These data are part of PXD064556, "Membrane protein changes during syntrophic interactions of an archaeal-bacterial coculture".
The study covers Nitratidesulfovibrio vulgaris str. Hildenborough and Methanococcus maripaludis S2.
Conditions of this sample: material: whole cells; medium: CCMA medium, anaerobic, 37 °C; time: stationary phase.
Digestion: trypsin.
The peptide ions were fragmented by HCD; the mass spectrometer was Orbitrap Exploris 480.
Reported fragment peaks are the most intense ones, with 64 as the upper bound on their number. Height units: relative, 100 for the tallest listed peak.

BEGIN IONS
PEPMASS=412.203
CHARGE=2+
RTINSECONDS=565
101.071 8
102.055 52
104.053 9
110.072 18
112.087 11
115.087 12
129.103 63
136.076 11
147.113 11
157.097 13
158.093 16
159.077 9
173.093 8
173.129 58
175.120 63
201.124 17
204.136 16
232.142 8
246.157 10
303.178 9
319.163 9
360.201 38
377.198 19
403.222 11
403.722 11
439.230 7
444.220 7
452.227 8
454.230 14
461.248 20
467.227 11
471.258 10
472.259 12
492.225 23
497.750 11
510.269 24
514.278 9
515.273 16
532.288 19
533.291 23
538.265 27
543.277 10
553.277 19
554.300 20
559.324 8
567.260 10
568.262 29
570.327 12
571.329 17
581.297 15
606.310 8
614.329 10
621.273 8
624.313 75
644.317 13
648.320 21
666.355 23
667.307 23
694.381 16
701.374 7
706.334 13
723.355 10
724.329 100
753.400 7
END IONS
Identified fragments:
ion	m/z
y1 +R	175.120
y3 +YE	467.227
y4 +A	538.265
y5 +E	667.307
y6 +G	724.329
b2 +VG	157.097
y1-NH3	158.093
a2	129.103
immonium E	102.055
immonium R-NH3	112.087
immonium Y	136.076
Ranked matches:
1) VGEAYER (very high)
Mods: none; Monoisotopic mass: 822.3872 Da; Intensity explained: 32%; Cleavages seen: 5 of 6; From protein: F420-dependent formate dehydrogenase 2 subunit alpha (fdhA2, F1SVN3); Stretches of unproven order: Y5-E6
Probable co-eluting peptide: KLDNVEATGAGR, 3+, precursor 410.89. Ions: y2 232.142, y3 303.178, y4 360.201, y5 461.248, b4 471.258, y6 532.288, b5 570.327